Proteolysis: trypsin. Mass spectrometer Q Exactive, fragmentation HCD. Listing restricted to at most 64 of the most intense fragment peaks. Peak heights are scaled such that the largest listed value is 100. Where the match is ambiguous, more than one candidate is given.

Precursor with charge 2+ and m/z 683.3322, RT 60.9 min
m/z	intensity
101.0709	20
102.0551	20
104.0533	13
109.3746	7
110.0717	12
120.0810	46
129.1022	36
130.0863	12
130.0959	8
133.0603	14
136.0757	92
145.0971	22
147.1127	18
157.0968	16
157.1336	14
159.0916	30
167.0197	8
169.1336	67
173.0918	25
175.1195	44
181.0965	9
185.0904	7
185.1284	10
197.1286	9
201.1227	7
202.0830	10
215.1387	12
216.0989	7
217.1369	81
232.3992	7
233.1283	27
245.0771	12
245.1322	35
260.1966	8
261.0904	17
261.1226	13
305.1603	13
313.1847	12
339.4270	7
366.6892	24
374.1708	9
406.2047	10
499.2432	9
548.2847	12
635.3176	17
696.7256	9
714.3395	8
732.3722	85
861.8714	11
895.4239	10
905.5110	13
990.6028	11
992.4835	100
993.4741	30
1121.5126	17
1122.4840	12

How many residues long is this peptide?
11 residues in total.

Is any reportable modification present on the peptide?
No.

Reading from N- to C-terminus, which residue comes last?
R (arginine).

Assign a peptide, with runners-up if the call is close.
LMEPYPSMLER
Match confidence: 0.99

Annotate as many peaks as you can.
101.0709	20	unknown
102.0551	20	E immonium
104.0533	13	M immonium
109.3746	7	unknown
110.0717	12	unknown
120.0810	46	unknown
129.1022	36	unknown
130.0863	12	unknown
130.0959	8	unknown
133.0603	14	unknown
136.0757	92	Y immonium
145.0971	22	unknown
147.1127	18	unknown
157.0968	16	int. PS-CO
157.1336	14	unknown
159.0916	30	unknown
167.0197	8	unknown
169.1336	67	unknown
173.0918	25	unknown
175.1195	44	y1
181.0965	9	unknown
185.0904	7	int. PS
185.1284	10	unknown
197.1286	9	unknown
201.1227	7	unknown
202.0830	10	unknown
215.1387	12	unknown
216.0989	7	unknown
217.1369	81	a2
232.3992	7	unknown
233.1283	27	int. PY-CO
245.0771	12	unknown
245.1322	35	b2
260.1966	8	unknown
261.0904	17	int. ME
261.1226	13	int. PY
305.1603	13	unknown
313.1847	12	unknown
339.4270	7	unknown
366.6892	24	y6 2+
374.1708	9	b3
406.2047	10	unknown
499.2432	9	unknown
548.2847	12	y4
635.3176	17	y5
696.7256	9	unknown
714.3395	8	unknown
732.3722	85	y6
861.8714	11	unknown
895.4239	10	y7
905.5110	13	unknown
990.6028	11	unknown
992.4835	100	y8
993.4741	30	unknown
1121.5126	17	y9
1122.4840	12	unknown

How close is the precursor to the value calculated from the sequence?
The computed m/z is 683.3307; the error is therefore +2.2 ppm.

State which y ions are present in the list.
y1, y4, y5, y6, y7, y8 and y9.